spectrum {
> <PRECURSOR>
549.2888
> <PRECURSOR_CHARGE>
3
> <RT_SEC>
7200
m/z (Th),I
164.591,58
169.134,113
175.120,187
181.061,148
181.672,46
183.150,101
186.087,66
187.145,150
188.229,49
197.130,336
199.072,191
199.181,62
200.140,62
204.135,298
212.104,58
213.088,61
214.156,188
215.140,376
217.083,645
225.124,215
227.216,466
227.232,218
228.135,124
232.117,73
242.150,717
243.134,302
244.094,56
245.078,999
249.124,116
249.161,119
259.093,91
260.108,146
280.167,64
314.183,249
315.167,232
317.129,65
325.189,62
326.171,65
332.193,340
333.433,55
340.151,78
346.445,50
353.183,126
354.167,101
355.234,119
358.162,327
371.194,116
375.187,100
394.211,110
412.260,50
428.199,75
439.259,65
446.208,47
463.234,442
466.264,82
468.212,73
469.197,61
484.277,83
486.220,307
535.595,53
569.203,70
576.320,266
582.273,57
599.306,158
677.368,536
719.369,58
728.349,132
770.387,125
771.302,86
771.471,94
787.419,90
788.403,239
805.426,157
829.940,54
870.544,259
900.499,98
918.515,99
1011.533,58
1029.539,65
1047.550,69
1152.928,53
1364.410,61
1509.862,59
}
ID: N[+0.9840]ELQIELQTLMQGK
Estimated confidence: very likely
Next best: -
Mods: deamidation on N1; Formula: C70H120N18O25S; Precursor error: +3.2 ppm; Share of listed intensity explained: 69%; Bonds covered: 11 of 13; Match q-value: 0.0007; Neutral mass: 1644.845 Da; Order not fixed by the main ion series: N1-E2, G13-K14
Interpreted peaks: 186.087 -> internal QG; 187.145 -> internal TL-CO; 197.130 -> internal TL-H2O; 204.135 -> y2; 214.156 -> internal LQ-CO; 215.140 -> internal TL; 217.083 -> a2; 225.124 -> internal EL-H2O; 242.150 -> internal LQ; 243.134 -> internal EL; 245.078 -> b2; 260.108 -> internal MQ; 314.183 -> y3-H2O; 315.167 -> y3-NH3; 317.129 -> internal MQG; 332.193 -> y3; 340.151 -> b3-H2O; 353.183 -> internal ELQ-H2O; 355.234 -> internal LQI; 358.162 -> b3; 371.194 -> internal ELQ; 394.211 -> y7-H2O 2+; 446.208 -> y4-NH3; 463.234 -> y4; 468.212 -> b4-H2O; 469.197 -> b4-NH3; 484.277 -> internal ELQI; 486.220 -> b4; 576.320 -> y5; 582.273 -> b5-NH3; 599.306 -> b5; 677.368 -> y6; 728.349 -> b6; 787.419 -> y7-H2O; 788.403 -> y7-NH3; 805.426 -> y7; 900.499 -> y8-H2O; 918.515 -> y8; 1029.539 -> y9-H2O; 1047.550 -> y9

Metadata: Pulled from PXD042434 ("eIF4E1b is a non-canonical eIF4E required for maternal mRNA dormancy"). The sample derives from Danio rerio. The peptides come from proteins digested with trypsin. The peptide ions were fragmented by HCD.